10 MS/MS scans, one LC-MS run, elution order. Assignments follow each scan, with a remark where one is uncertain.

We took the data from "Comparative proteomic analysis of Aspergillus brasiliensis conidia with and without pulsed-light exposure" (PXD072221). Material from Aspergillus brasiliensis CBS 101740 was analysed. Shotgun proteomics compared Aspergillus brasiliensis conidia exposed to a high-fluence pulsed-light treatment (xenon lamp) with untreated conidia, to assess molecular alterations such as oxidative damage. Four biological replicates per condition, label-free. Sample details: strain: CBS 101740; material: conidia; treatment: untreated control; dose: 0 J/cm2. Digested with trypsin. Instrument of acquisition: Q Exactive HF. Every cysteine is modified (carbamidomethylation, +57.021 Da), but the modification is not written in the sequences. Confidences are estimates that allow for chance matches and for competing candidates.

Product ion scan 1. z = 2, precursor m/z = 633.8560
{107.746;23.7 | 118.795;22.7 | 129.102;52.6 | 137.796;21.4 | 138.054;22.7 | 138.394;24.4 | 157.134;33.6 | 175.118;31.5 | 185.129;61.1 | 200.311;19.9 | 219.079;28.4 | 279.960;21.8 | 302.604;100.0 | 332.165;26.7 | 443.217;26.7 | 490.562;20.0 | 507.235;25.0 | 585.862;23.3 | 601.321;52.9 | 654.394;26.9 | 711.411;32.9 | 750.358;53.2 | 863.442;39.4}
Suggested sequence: IAEELGPNAKPK
How sure: 90%
Chemical formula: C56H95N15O18 | Calculated mass: 1265.6980 Da | Error: -0.4 ppm | Share of listed intensity explained: 30% | Bond coverage: 4 of 11 | Protein: HMG box domain-containing protein (ASPBRDRAFT_193750, A0A1L9UTP6) | Position in protein: 154-165
Fragment ions:
m/z 185.129: b2
m/z 129.102: y1-H2O
m/z 157.134: a2
m/z 711.411: y7
m/z 654.394: y6
m/z 443.217: b4

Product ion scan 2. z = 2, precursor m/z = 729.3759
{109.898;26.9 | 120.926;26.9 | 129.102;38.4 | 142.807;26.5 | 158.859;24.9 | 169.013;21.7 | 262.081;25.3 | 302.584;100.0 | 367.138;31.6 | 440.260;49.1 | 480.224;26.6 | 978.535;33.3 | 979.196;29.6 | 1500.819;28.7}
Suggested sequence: NDHILVNPDAPPR
How sure: 90%
Chemical formula: C63H100N20O20 | Calculated mass: 1456.7423 Da | Error: -3.4 ppm | Share of listed intensity explained: 29% | Bond coverage: 3 of 12 | Protein: PH domain-containing protein (ASPBRDRAFT_114250, A0A1L9V1A6) | Position in protein: 302-314
Fragment ions:
m/z 440.260: y4
m/z 978.535: y9
m/z 367.138: b3
m/z 480.224: b4

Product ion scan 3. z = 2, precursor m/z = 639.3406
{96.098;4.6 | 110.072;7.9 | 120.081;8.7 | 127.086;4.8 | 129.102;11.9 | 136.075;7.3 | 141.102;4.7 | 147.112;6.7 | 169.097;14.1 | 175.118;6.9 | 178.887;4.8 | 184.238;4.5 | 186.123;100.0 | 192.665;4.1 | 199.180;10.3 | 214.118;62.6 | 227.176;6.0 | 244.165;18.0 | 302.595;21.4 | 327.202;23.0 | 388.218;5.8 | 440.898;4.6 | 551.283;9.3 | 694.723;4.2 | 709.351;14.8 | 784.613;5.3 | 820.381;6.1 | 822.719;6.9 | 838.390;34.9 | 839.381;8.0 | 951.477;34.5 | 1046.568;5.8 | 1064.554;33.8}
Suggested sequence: NVLIESAYGSPK
How sure: 99%
Chemical formula: C57H92N14O19 | Calculated mass: 1276.6663 Da | Error: +0.3 ppm | Share of listed intensity explained: 76% | Bond coverage: 8 of 11 | Protein: Heat shock protein 60 (ASPBRDRAFT_47855, A0A1L9U6L5) | Position in protein: 69-80
Fragment ions:
m/z 186.123: a2
m/z 214.118: b2
m/z 838.390: y8
m/z 951.477: y9
m/z 1064.554: y10
m/z 327.202: b3
m/z 244.165: y2
m/z 709.351: y7
m/z 129.102: y1-H2O
m/z 199.180: LI-CO internal
m/z 551.283: y5
m/z 136.075: immonium Y
m/z 147.112: y1
m/z 820.381: y8-H2O
m/z 227.176: LI internal
m/z 388.218: y4

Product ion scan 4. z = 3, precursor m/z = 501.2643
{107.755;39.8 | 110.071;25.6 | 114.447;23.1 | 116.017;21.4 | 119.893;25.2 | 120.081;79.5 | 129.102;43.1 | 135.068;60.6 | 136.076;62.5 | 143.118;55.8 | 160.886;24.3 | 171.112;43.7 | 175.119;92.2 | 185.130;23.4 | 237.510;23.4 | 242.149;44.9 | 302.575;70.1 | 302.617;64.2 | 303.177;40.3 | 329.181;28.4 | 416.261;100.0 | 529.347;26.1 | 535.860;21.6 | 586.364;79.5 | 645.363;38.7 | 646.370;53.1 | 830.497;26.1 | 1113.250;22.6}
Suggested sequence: ISQLCENAGLIQR
How sure: 98%
Chemical formula: C62H108N20O21S | Calculated mass: 1500.7719 Da | Error: -0.5 ppm | Share of listed intensity explained: 33% | Bond coverage: 6 of 12 | Protein: Clathrin heavy chain (ASPBRDRAFT_75887, A0A1L9UI58) | Position in protein: 617-629
Fragment ions:
m/z 416.261: y3
m/z 175.119: y1
m/z 586.364: y5
m/z 242.149: AGL internal
m/z 303.177: y2
m/z 329.181: b3
m/z 529.347: y4

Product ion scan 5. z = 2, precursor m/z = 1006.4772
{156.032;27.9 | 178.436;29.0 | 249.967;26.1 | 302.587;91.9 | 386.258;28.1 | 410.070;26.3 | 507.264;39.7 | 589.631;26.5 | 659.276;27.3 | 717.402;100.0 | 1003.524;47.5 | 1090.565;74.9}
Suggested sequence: LYGSNDGSQSGAGTPLGFQR
How sure: 60%
Runners-up: something unlisted [40%]
Fragment ions:
m/z 717.402: y6
m/z 1090.565: y11
m/z 1003.524: y10
m/z 507.264: y4

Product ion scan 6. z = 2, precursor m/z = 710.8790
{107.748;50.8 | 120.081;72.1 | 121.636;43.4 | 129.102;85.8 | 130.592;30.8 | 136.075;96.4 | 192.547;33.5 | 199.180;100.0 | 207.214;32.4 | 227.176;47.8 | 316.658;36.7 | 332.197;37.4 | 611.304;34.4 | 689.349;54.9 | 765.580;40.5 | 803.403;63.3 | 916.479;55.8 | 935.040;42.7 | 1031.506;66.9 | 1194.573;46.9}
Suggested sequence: LLYDLNGSIQER
How sure: 90%
Chemical formula: C62H101N17O21 | Calculated mass: 1419.7358 Da | Error: +5.4 ppm | Share of listed intensity explained: 50% | Bond coverage: 5 of 11 | Protein: C-1-tetrahydrofolate synthase, cytoplasmic (ASPBRDRAFT_116680, A0A1L9UVK4) | Position in protein: 818-829
Fragment ions:
m/z 199.180: a2
m/z 136.075: immonium Y
m/z 1031.506: y9
m/z 803.403: y7
m/z 916.479: y8
m/z 689.349: y6
m/z 227.176: b2
m/z 1194.573: y10

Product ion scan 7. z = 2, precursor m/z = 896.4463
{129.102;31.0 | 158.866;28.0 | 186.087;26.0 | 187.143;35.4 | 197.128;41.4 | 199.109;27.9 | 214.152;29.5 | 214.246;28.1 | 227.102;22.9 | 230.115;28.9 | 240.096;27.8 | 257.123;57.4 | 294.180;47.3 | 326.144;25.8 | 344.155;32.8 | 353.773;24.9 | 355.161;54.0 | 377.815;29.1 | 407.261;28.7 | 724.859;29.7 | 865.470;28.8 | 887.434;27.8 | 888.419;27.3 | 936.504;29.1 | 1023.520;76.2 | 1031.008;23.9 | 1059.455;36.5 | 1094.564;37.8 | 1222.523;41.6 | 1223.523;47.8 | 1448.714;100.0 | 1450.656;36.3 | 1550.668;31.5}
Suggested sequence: QGASPEQASALEESIFK
How sure: 90%
Chemical formula: C77H122N20O29 | Calculated mass: 1790.8687 Da | Error: +5.2 ppm | Share of listed intensity explained: 59% | Bond coverage: 9 of 16 | Protein: GOLD domain-containing protein (ASPBRDRAFT_45714, A0A1L9UCM1) | Position in protein: 127-143
Fragment ions:
m/z 1448.714: y13
m/z 1023.520: y9
m/z 257.123: b3
m/z 355.161: PEQ internal
m/z 294.180: y2
m/z 1094.564: y10
m/z 344.155: b4
m/z 129.102: y1-H2O
m/z 724.859: y13++
m/z 936.504: y8
m/z 865.470: y7
m/z 407.261: y3
m/z 199.109: PE-CO internal
m/z 240.096: b3-NH3
m/z 887.434: precursor-H2O++
m/z 186.087: b2
m/z 326.144: b4-H2O
m/z 227.102: PE internal

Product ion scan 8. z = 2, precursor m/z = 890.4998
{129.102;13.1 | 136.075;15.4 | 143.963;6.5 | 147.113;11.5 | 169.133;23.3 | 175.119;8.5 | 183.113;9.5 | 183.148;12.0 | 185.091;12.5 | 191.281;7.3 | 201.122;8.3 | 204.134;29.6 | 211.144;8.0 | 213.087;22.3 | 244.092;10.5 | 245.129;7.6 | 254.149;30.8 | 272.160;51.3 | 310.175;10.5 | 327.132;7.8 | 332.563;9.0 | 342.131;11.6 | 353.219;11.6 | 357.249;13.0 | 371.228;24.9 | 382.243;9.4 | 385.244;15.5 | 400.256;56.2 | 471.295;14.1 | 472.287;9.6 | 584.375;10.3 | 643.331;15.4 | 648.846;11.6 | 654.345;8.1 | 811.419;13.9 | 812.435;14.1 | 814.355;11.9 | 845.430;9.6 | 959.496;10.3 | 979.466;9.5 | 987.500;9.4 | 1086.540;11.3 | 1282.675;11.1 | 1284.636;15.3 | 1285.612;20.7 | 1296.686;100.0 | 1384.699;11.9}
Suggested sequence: ISALVPLVQESYGIYK
How sure: 90%
Chemical formula: C84H134N18O24 | Calculated mass: 1778.9818 Da | Error: +1.8 ppm | Share of listed intensity explained: 43% | Bond coverage: 7 of 15 | Protein: Cytoskeleton assembly control protein Sla2 (ASPBRDRAFT_61705, A0A1L9V320) | Position in protein: 184-199
Fragment ions:
m/z 1296.686: y11
m/z 272.160: b3
m/z 254.149: b3-H2O
m/z 371.228: SALV internal
m/z 385.244: b4
m/z 136.075: immonium Y
m/z 129.102: y1-H2O
m/z 357.249: a4
m/z 648.846: y11++
m/z 147.113: y1
m/z 1086.540: y9
m/z 310.175: y2
m/z 183.113: b2-H2O
m/z 201.122: b2
m/z 654.345: PLVQES internal

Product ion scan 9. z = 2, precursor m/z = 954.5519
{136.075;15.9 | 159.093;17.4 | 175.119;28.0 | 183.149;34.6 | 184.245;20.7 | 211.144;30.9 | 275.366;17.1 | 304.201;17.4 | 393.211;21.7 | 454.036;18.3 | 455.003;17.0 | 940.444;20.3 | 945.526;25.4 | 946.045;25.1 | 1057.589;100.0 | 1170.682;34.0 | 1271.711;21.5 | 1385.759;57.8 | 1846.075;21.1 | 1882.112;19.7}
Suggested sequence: QAPILNTIGQSIVEAVVR
How sure: 90%
Chemical formula: C84H146N24O26 | Calculated mass: 1907.0840 Da | Error: +2.7 ppm | Share of listed intensity explained: 67% | Bond coverage: 5 of 17 | Protein: Phospholipase (ASPBRDRAFT_29331, A0A1L9ULB3) | Position in protein: 413-430
Fragment ions:
m/z 1057.589: y10
m/z 1385.759: y13
m/z 183.149: PI-CO internal
m/z 1170.682: y11
m/z 211.144: PI internal
m/z 175.119: y1
m/z 945.526: precursor-H2O++
m/z 946.045: precursor-NH3++
m/z 393.211: b4-NH3
m/z 1271.711: y12

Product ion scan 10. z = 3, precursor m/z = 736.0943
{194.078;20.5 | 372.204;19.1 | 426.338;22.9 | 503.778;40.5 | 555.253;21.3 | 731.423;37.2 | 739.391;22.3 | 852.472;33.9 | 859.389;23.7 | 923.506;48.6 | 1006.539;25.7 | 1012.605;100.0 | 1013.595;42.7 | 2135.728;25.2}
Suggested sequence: APIQISELATAVPALLETIQK
How sure: 90%
Chemical formula: C100H172N24O31 | Calculated mass: 2205.2620 Da | Error: -0.4 ppm | Share of listed intensity explained: 55% | Bond coverage: 5 of 20 | Protein: proline--tRNA ligase (ASPBRDRAFT_187593, A0A1L9U5D7) | Position in protein: 472-492
Fragment ions:
m/z 1012.605: y9
m/z 923.506: b9
m/z 731.423: y6
m/z 852.472: b8
m/z 1006.539: b10-H2O
m/z 739.391: b7